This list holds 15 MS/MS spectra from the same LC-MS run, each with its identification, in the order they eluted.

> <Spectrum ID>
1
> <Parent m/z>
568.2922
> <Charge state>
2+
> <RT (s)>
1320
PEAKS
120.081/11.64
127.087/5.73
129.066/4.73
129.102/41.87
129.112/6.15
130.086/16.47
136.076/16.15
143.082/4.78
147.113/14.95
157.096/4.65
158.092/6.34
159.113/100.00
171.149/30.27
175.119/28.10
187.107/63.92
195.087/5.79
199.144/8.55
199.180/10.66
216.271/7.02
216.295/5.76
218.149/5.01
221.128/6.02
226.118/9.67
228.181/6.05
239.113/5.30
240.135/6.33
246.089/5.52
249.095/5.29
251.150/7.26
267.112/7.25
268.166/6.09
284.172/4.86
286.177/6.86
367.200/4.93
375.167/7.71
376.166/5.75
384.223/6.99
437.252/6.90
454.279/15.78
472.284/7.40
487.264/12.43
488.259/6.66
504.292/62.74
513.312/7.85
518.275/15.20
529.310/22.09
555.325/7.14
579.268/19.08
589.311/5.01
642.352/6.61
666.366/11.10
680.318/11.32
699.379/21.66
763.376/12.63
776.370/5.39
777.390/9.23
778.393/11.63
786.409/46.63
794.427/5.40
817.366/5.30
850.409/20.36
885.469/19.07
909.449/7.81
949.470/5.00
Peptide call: SVVSGSTPVM[Oxidation]R - 99%
Mods: oxidation on M10 | Calculated monoisotopic mass: 1134.5703 Da | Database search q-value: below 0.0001 | From protein: Methionine--tRNA ligase (metG, B4ESY6) | Position in protein: 176-186 | Observed mass: 1134.570 Da
Explained peaks: immonium R 129.112; y1-NH3 158.092; a2 159.113; y1 175.119; b2 187.107; b3-H2O 268.166; b3 286.177; y4-CH4SO 454.279; y4 518.275; y5-CH4SO 555.325; y6-CH4SO 642.352; y7-CH4SO 699.379; y7 763.376; y8-CH4SO 786.409; y8 850.409; y9 949.470
Likely also present: LIDQHGPISR, 2+, precursor 568.31. Ions: y4 472.284; y5 529.310; y6 666.366; y7 794.427; y8 909.449

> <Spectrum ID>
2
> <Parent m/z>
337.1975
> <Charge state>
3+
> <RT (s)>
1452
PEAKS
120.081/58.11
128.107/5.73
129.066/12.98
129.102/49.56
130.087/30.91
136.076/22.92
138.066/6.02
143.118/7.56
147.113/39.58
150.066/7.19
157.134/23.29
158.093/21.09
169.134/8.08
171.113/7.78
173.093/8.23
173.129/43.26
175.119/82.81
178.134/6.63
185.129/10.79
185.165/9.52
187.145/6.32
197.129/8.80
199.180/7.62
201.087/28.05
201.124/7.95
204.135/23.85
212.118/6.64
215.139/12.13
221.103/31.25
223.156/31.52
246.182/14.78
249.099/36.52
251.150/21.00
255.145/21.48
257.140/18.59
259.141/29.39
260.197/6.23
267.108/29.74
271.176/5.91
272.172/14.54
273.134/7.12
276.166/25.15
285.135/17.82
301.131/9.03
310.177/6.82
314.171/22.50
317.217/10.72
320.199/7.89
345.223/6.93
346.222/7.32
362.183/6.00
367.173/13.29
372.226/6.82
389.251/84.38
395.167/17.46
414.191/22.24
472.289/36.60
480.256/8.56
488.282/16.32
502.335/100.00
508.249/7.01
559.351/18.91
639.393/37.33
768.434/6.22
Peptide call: LGAEHIITR - 99%
Mods: none | Calculated monoisotopic mass: 1008.5716 Da | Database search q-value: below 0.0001 | From protein: Possible zinc-binding dehydrogenase (PMI3630, B4EX29) | Position in protein: 190-198 | Observed mass: 1008.571 Da
Explained peaks: a2 143.118; y1-NH3 158.093; b2 171.113; y1 175.119; y2-NH3 259.141; y2 276.166; y5(2+) 320.199; y3-NH3 372.226; y3 389.251; int(GAEH) 395.167; a5 480.256; y4 502.335; b5 508.249; y5 639.393; y6 768.434

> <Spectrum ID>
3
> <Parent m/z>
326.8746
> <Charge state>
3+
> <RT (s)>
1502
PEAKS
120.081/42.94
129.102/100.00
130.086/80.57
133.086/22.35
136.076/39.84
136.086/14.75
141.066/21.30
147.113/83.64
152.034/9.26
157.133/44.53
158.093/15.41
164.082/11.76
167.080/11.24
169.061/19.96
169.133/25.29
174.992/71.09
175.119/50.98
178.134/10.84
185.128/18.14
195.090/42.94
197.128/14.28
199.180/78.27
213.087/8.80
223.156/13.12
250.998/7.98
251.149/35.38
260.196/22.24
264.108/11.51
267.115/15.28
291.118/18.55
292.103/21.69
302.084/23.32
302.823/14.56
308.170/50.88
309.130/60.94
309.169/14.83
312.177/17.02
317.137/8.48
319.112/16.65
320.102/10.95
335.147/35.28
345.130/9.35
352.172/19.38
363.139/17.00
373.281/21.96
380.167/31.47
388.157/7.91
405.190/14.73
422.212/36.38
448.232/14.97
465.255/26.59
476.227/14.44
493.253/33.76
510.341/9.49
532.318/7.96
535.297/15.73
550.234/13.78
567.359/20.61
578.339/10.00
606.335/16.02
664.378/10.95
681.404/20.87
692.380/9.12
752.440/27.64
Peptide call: IIANGHLLK - 99%
Mods: none | Calculated monoisotopic mass: 977.6022 Da | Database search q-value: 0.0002 | From protein: Isoleucine--tRNA ligase (ileS, B4F2T5) | Position in protein: 172-180 | Observed mass: 977.602 Da
Explained peaks: y1-H2O 129.102; y1-NH3 130.086; y1 147.113; a2 199.180; y2 260.196; int(GHL) 308.170; int(NGH) 309.130; y3 373.281; int(ANGH) 380.167; int(NGHL) 422.212; y4 510.341; y5 567.359; a6 578.339; b6 606.335; y6-NH3 664.378; y6 681.404; y7 752.440

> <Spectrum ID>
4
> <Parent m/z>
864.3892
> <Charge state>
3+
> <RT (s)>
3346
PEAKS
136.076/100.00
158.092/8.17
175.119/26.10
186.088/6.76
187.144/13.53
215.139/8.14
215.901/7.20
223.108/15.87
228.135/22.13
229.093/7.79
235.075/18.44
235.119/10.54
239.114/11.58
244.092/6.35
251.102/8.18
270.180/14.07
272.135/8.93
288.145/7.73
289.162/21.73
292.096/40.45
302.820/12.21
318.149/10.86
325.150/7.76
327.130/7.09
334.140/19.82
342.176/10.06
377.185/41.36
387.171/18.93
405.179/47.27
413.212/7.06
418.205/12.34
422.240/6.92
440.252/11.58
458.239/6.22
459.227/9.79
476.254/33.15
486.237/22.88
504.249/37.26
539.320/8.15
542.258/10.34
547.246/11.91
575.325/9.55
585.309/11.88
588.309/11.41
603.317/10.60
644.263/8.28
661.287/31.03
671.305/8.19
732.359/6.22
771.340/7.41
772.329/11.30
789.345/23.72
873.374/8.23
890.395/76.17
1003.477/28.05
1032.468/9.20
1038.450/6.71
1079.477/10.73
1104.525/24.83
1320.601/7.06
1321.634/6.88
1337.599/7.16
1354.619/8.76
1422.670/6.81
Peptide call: LNNAEEQSSTYSYTITQNEENR - 99%
Mods: none | Calculated monoisotopic mass: 2590.1419 Da | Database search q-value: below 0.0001 | From protein: DNA gyrase subunit B (gyrB, B4F0U8) | Position in protein: 637-658 | Observed mass: 2590.146 Da
Explained peaks: immonium Y 136.076; y1-NH3 158.092; y1 175.119; int(NA) 186.088; int(TI-CO) 187.144; int(TI) 215.139; int(YS-CO) 223.108; b2 228.135; int(NN) 229.093; int(NE) 244.092; int(YS) 251.102; y2-NH3 272.135; y2 289.162; b3-NH3 325.150; b3 342.176; b4 413.212; y3 418.205; b5 542.258; y4 547.246; y5-NH3 644.263; y5 661.287; y6-H2O 771.340; y6 789.345; y7-NH3 873.374; y7 890.395; y8 1003.477; y9 1104.525; y11-NH3 1337.599; y11 1354.619

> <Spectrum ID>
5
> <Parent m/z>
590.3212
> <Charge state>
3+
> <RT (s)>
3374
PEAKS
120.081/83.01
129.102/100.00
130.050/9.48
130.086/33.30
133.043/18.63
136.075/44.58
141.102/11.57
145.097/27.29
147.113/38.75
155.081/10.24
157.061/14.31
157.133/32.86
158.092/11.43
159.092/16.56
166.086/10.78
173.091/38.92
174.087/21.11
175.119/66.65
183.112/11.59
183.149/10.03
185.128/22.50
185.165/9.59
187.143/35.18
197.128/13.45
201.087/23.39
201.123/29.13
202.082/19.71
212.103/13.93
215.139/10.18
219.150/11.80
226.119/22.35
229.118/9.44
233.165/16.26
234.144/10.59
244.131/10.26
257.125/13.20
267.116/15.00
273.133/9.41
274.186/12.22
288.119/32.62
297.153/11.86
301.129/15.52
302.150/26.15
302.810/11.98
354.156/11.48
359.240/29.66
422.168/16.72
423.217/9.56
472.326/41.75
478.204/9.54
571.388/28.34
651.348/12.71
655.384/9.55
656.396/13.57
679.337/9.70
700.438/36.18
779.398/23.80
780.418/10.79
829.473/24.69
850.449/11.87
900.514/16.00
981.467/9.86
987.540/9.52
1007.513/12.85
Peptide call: NSLKPNQSAEEVIALR - 99%
Mods: none | Calculated monoisotopic mass: 1767.9479 Da | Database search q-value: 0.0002 | From protein: L,D-TPase catalytic domain-containing protein (PMI0730, B4ET42) | Position in protein: 234-249 | Observed mass: 1767.942 Da
Explained peaks: y1-NH3 158.092; a2 174.087; y1 175.119; b2 202.082; int(SAE) 288.119; b3-H2O 297.153; y3 359.240; y4 472.326; y5 571.388; y6 700.438; y7 829.473; y8 900.514; y9 987.540

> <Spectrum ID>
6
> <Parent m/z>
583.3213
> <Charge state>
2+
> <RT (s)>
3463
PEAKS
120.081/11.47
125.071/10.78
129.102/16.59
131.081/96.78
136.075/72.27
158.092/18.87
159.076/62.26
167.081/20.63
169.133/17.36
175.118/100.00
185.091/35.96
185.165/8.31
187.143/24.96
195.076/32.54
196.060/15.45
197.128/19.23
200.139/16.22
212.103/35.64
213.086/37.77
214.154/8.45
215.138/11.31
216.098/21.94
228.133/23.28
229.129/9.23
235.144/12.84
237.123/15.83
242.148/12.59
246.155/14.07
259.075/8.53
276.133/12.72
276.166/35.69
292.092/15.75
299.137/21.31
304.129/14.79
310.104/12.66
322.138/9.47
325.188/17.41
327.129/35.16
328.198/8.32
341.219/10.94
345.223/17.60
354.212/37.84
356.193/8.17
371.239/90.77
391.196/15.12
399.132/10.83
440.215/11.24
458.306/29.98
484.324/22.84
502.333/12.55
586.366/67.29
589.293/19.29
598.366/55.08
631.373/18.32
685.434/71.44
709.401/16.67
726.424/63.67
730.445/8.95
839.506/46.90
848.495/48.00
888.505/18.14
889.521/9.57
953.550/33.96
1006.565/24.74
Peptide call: DPNLQNIPVR - 99%
Mods: none | Calculated monoisotopic mass: 1164.6251 Da | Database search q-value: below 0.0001 | From protein: DNA polymerase I (polA, B4EZ66) | Position in protein: 676-685 | Observed mass: 1164.628 Da
Explained peaks: y1-NH3 158.092; y1 175.118; a2 185.091; b2-H2O 195.076; b2 213.086; a3 299.137; b3-NH3 310.104; int(PNL) 325.188; b3 327.129; y3-NH3 354.212; int(NLQ) 356.193; y3 371.239; b4 440.215; y4 484.324; y5 598.366; y6-NH3 709.401; y6 726.424; y7 839.506; y8 953.550

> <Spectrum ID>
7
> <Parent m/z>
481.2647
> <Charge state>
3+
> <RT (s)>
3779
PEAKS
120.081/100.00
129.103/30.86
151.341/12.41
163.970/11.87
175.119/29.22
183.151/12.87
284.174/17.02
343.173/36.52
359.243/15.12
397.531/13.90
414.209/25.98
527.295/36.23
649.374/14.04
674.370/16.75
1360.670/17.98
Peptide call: RADAIFIEELHK - 90%
Mods: none | Calculated monoisotopic mass: 1440.7725 Da | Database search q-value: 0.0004 | From protein: GMP synthase [glutamine-hydrolyzing] (guaA, B4EY59) | Position in protein: 426-437 | Observed mass: 1440.772 Da
Explained peaks: immonium F 120.081; y1-H2O 129.103; y2 284.174; b3 343.173; b4 414.209; b5 527.295; b6 674.370

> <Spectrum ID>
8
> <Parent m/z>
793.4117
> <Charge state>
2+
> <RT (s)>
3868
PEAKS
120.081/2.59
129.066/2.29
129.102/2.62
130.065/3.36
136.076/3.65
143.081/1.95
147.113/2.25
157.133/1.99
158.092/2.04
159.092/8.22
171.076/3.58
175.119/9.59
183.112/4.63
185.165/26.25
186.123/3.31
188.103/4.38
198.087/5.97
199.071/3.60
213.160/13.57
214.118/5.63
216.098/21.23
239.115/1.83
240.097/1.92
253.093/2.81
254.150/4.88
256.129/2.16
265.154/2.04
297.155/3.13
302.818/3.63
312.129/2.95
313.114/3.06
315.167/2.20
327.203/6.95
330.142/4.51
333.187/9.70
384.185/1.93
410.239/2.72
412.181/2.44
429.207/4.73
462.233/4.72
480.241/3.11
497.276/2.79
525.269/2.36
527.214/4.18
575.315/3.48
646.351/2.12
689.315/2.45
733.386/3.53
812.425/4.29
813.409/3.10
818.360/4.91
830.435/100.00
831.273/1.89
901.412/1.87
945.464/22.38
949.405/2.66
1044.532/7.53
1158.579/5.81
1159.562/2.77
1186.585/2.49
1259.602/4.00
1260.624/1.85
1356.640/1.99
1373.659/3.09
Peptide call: LVNTNVDPSALETGR - 99%
Mods: none | Calculated monoisotopic mass: 1584.8107 Da | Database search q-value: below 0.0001 | From protein: Protein translocase subunit SecD (secD, B4EU15) | Position in protein: 283-297 | Observed mass: 1584.809 Da
Explained peaks: y1-NH3 158.092; y1 175.119; a2 185.165; int(VN-CO) 186.123; int(NT-CO) 188.103; int(NT-H2O) 198.087; b2 213.160; int(VN) 214.118; int(NT) 216.098; int(PSA) 256.129; int(VNT-H2O) 297.155; int(NTN-H2O) 312.129; int(VNT) 315.167; b3 327.203; int(NTN) 330.142; y3 333.187; b4-H2O 410.239; int(VNTN) 429.207; y4 462.233; b5-NH3 525.269; y5 575.315; y6 646.351; y7 733.386; y8-H2O 812.425; y8-NH3 813.409; y8 830.435; y9 945.464; y10 1044.532; y11 1158.579; y13-NH3 1356.640; y13 1373.659

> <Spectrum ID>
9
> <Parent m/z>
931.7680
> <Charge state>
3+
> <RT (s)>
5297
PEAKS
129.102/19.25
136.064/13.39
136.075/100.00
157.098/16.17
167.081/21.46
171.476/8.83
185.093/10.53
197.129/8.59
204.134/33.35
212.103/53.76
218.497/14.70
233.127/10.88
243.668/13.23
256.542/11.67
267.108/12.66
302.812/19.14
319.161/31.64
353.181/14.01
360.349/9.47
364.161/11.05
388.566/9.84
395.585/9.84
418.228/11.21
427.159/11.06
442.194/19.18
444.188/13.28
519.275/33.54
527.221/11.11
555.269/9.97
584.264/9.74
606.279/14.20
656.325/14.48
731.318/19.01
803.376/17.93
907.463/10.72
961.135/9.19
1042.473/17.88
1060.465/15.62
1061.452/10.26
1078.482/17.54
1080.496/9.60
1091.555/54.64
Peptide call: YPEHYLSSTPNYSYPSSSTITVDGK - 90%
Mods: none | Calculated monoisotopic mass: 2792.2817 Da | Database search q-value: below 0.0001 | From protein: Lipoprotein (PMI1840, B4EZS8) | Position in protein: 47-71 | Observed mass: 2792.282 Da
Explained peaks: y1-H2O 129.102; immonium Y 136.075; int(PS-CO) 157.098; int(PS-H2O) 167.081; int(PS) 185.093; y2 204.134; int(PN) 212.103; a2 233.127; int(EH) 267.108; y3 319.161; int(PEH) 364.161; y4 418.228; y5 519.275; b4 527.221; b6 803.376; y9 907.463; b9-H2O 1060.465; b9 1078.482; y11 1091.555

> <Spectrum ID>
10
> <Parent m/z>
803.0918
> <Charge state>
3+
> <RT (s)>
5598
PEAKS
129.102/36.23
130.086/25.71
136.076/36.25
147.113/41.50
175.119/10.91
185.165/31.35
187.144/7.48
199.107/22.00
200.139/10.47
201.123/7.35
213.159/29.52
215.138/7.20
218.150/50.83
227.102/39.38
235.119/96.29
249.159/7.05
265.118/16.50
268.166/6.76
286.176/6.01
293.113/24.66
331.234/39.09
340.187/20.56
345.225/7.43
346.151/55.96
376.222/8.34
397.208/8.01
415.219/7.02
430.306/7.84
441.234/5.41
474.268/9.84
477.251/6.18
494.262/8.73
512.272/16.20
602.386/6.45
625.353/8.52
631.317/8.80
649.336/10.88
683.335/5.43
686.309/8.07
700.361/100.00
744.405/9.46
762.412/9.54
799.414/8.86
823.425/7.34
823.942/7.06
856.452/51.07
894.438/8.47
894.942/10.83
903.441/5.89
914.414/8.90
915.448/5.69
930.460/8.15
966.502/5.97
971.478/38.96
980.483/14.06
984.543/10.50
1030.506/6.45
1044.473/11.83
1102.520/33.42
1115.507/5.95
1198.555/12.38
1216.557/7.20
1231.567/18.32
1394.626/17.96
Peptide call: HPELTAIPTRPFGGSEDATVLAK - 90%
Mods: none | Calculated monoisotopic mass: 2406.2543 Da | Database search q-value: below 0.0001 | From protein: Probable aminohydrolase (PMI3674, B4EXM4) | Position in protein: 349-371 | Observed mass: 2406.254 Da
Explained peaks: y1-H2O 129.102; y1-NH3 130.086; y1 147.113; y2-H2O 200.139; y2-NH3 201.123; y2 218.150; b2 235.119; int(LTA-H2O) 268.166; int(LTA) 286.176; y3 331.234; int(PEL) 340.187; b3-H2O 346.151; y8-NH3(2+) 415.219; y4 430.306; int(PELT) 441.234; b4 477.251; int(PELTA) 512.272; y6 602.386; int(PELTAI) 625.353; b6-H2O 631.317; b6 649.336; b7-H2O 744.405; b7 762.412; y16(2+) 823.425; b17-H2O(2+) 894.438; b17-NH3(2+) 894.942; b17(2+) 903.441; b18-NH3(2+) 930.460; b19-H2O(2+) 980.483; y11-NH3 1030.506
Likely also present: VLYEMDGVPEEVAR, 2+, precursor 803.89. Ions: y1 175.119; b2 213.159; y3 345.225; b3 376.222; y4 474.268; y6 700.361; y8 856.452; y9 971.478; y10 1102.520; y11 1231.567; y12 1394.626

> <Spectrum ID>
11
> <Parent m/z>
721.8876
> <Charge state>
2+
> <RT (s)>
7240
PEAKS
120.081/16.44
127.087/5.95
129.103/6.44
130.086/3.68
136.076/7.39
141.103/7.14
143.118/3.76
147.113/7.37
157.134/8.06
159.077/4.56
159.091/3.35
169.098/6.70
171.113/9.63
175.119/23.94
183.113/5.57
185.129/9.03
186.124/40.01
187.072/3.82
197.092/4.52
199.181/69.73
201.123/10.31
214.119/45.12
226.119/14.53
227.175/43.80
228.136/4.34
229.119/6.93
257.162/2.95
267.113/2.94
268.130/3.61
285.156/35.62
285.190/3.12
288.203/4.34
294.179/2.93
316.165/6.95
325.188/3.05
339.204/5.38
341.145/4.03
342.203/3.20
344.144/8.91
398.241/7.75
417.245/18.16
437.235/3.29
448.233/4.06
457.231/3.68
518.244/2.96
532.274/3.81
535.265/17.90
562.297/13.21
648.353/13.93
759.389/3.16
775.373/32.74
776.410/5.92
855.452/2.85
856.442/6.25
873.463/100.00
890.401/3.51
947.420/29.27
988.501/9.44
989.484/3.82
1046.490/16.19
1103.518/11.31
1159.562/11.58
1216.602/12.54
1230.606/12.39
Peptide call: ILLDDPQLSC[Carbamidomethyl]LR - 99%
Mods: carbamidomethylation on C10 | Calculated monoisotopic mass: 1441.7599 Da | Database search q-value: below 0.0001 | From protein: Beta-eliminating lyase (PMI1269, B4F2W4) | Position in protein: 307-318 | Observed mass: 1441.761 Da
Explained peaks: y1 175.119; int(LS-H2O) 183.113; a2 199.181; int(LS) 201.123; int(PQ) 226.119; b2 227.175; int(LD) 229.119; y2 288.203; int(PQL) 339.204; int(DPQ) 341.145; int(LLD) 342.203; int(LDD) 344.144; y7(2+) 437.235; y3 448.233; int(LLDD) 457.231; y4-NH3 518.244; y4 535.265; y5 648.353; y6-NH3 759.389; y6 776.410; y7-H2O 855.452; y7-NH3 856.442; y7 873.463; y9 1103.518; y10 1216.602
Likely also present: NVALVGDGWDLER, 2+, precursor 722.36. Ions: b2 214.119; b3 285.156; b4 398.241; y3 417.245; y4 532.274; y6 775.373; y7 890.401; y8 947.420; y9 1046.490; y11 1230.606

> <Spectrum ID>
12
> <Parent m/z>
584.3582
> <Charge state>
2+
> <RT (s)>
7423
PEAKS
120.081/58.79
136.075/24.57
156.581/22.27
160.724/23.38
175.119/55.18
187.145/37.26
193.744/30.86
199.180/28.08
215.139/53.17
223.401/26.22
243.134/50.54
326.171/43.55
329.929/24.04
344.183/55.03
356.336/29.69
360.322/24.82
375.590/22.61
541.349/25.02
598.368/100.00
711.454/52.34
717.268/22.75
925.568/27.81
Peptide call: IETLLGPIVGR - 99%
Mods: none | Calculated monoisotopic mass: 1166.7023 Da | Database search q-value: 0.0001 | From protein: Flagellar M-ring protein (fliF, B4EYL5) | Position in protein: 251-261 | Observed mass: 1166.702 Da
Explained peaks: y1 175.119; a2 215.139; b2 243.134; b3-H2O 326.171; b3 344.183; y5 541.349; y6 598.368; y7 711.454; y9 925.568

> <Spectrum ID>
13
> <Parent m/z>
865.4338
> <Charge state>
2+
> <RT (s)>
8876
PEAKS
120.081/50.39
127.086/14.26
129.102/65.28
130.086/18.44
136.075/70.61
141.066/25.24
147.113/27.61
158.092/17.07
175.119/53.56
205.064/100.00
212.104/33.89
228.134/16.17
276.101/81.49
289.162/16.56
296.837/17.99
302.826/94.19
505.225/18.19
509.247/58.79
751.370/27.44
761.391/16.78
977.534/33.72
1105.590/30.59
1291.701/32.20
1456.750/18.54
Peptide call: M[Oxidation]GAYSVQLLLEGYGGR - 99%
Mods: oxidation on M1 | Calculated monoisotopic mass: 1728.8505 Da | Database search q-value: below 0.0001 | From protein: ATP-dependent 6-phosphofructokinase (pfkA, B4F159) | Position in protein: 273-288 | Observed mass: 1728.853 Da
Explained peaks: immonium Y 136.075; b2-CH4SO 141.066; y1-NH3 158.092; y1 175.119; b2 205.064; b3-CH4SO 212.104; int(VQ) 228.134; b3 276.101; y3 289.162; y5 509.247; y7 751.370; y9 977.534; y10 1105.590; y12 1291.701

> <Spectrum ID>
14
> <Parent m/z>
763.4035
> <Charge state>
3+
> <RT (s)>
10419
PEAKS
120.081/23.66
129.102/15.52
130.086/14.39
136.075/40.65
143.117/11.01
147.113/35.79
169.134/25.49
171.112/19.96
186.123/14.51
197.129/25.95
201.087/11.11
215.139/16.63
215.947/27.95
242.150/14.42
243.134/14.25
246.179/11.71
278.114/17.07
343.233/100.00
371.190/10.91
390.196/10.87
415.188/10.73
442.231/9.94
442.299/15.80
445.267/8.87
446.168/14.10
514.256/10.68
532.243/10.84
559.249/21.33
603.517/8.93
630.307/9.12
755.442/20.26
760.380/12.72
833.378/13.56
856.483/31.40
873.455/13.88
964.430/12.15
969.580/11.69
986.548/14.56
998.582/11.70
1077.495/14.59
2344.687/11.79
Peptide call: EGYNLQQMLEILTAQNVPVK - 99%
Mods: none | Calculated monoisotopic mass: 2287.1882 Da | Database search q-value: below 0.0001 | From protein: Protein YchN (PMI0134, B4EU72) | Position in protein: 57-76 | Observed mass: 2287.189 Da
Explained peaks: y1-H2O 129.102; y1-NH3 130.086; immonium Y 136.075; y1 147.113; int(VP-CO) 169.134; int(VP) 197.129; int(LT) 215.139; int(LE) 243.134; y2 246.179; int(YN) 278.114; y3 343.233; y4 442.299; b4-H2O 446.168; b5-H2O 559.249; y7 755.442; b7 833.378; y8 856.483; b8 964.430; y9 969.580; b9 1077.495
Likely also present: VAAEGIILAEVAADGK, 2+, precursor 763.92. Ions: b2 171.112; b3 242.150; b4 371.190; y4 390.196; y8 760.380; y10 986.548

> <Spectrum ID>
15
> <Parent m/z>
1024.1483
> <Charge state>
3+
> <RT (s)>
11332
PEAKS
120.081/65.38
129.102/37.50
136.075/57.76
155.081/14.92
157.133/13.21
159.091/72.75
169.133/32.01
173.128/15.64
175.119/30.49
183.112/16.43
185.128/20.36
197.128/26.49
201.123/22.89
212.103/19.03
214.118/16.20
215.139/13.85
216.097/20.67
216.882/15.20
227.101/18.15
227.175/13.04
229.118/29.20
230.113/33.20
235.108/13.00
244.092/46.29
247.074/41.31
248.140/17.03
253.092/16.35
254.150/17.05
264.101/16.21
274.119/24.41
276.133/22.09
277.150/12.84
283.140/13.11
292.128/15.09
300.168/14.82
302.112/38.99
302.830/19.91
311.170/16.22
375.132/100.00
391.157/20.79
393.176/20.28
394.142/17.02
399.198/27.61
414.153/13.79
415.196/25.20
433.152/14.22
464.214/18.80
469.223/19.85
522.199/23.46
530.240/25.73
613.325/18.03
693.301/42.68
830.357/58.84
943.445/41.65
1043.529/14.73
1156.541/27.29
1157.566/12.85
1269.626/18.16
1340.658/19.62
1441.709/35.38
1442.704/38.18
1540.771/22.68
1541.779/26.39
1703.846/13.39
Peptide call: MDQFMDWLATQYVTALNVIHYMHDK - 99%
Mods: none | Calculated monoisotopic mass: 3069.4187 Da | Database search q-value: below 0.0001 | From protein: Formate acetyltransferase (pflB, B4EV98) | Position in protein: 480-504 | Observed mass: 3069.423 Da
Explained peaks: immonium F 120.081; y1-H2O 129.102; immonium Y 136.075; int(LA-CO) 157.133; immonium W 159.091; int(VT-CO) 173.128; int(VT-H2O) 183.112; int(LA) 185.128; int(VT) 201.123; int(TQ-H2O) 212.103; int(NV) 214.118; int(DQ-CO) 216.097; int(TQ) 230.113; int(DQ) 244.092; b2 247.074; int(QF-CO) 248.140; int(HD) 253.092; int(DW-CO) 274.119; int(QF) 276.133; int(QY) 292.128; int(WL) 300.168; int(DW) 302.112; b3 375.132; int(DQF) 391.157; int(TQY) 393.176; int(FMD) 394.142; y3 399.198; int(DWL) 415.196; int(MDW) 433.152; int(ATQY) 464.214; b4 522.199; y4 530.240; y5 693.301; y6 830.357; y7 943.445; y9 1156.541; y10 1269.626; y11 1340.658; y12 1441.709; y12 M+1 1442.704; y13 1540.771; y13 M+1 1541.779; y14 1703.846

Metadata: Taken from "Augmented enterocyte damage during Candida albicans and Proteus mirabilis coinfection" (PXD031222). Organisms in this study: Candida albicans and Proteus mirabilis HI4320. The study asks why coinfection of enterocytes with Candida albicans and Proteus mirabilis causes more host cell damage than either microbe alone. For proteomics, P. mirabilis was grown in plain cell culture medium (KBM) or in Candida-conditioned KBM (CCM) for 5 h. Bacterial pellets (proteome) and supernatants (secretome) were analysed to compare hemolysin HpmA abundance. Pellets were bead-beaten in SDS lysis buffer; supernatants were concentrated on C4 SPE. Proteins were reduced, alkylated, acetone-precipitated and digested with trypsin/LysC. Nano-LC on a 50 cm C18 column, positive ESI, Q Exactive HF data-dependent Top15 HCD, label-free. Recorded for this sample: strain: HI4320; medium: KBM cell culture medium; treatment: none (unconditioned medium); time: 5 h. The peptides result from digestion with trypsin. Instrument used: Q Exactive HF.